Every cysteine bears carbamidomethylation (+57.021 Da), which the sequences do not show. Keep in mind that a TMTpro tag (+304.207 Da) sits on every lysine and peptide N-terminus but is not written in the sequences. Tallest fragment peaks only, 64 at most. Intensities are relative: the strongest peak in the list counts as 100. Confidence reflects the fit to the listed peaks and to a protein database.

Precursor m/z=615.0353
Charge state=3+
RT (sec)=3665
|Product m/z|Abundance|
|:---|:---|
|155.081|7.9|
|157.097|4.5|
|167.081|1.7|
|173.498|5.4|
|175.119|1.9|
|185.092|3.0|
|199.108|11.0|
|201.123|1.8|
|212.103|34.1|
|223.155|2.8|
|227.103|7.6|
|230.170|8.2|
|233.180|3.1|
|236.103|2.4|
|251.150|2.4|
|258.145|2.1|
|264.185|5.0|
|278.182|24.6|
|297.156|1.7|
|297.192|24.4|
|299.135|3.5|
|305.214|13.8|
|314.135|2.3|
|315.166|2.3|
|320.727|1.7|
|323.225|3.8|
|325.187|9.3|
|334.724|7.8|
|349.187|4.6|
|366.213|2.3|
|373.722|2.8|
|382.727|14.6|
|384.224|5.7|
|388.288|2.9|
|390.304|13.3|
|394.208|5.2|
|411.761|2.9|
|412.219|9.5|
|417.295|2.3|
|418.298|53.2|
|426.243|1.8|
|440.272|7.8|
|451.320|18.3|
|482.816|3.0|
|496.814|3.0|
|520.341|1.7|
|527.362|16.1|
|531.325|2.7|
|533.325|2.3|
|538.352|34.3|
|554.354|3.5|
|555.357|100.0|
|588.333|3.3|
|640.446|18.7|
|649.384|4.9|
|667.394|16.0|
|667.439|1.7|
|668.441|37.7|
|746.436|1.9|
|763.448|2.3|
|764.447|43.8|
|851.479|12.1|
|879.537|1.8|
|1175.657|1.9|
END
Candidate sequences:
1. IHIPGGLSPESK [0.99]
Formula: C71[13C]14H141N17[15N]4O23
Precursor error: -1.1 ppm
Intensity explained: 85%
Cleavages seen: 10 of 11
Species: Rattus norvegicus
Residues whose order the peaks leave open: P4-G5
Annotated peaks: {"internal-PG": 155.08, "internal-SP-CO": 157.10, "internal-SP-H2O": 167.08, "internal-SP": 185.09, "internal-PE-CO": 199.11, "internal-LS": 201.12, "internal-PGG": 212.10, "internal-HI-CO": 223.16, "internal-PE": 227.10, "internal-HI": 251.15, "internal-GLS": 258.15, "b(2)++": 278.18, "intact tag": 305.21, "internal-SPE": 314.14, "internal-GGLS": 315.17, "internal-IPGG": 325.19, "b(3)++": 334.72, "y(4)-H2O++": 373.72, "y(4)++": 382.73, "a(1)": 390.30, "b(5)++": 411.76, "internal-PGGLS": 412.22, "b(1)": 418.30, "y(5)++": 426.24, "b(6)++": 440.27, "y(1)": 451.32, "b(7)++": 496.81, "y(2)-H2O": 520.34, "a(2)": 527.36, "b(8)-H2O++": 531.33, "y(2)": 538.35, "b(2)": 555.36, "y(9)++": 588.33, "a(3)": 640.45, "y(3)-H2O": 649.38, "y(3)": 667.39, "b(3)": 668.44, "y(4)-H2O": 746.44, "y(4)": 764.45, "y(5)": 851.48, "b(6)": 879.54, "y(9)": 1175.66}

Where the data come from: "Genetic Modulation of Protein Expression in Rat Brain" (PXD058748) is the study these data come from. Species: Rattus norvegicus. The sample: material: whole brain. Digestion of the proteins employed trypsin. Acquisition details: instrument Orbitrap Fusion, fragmentation HCD.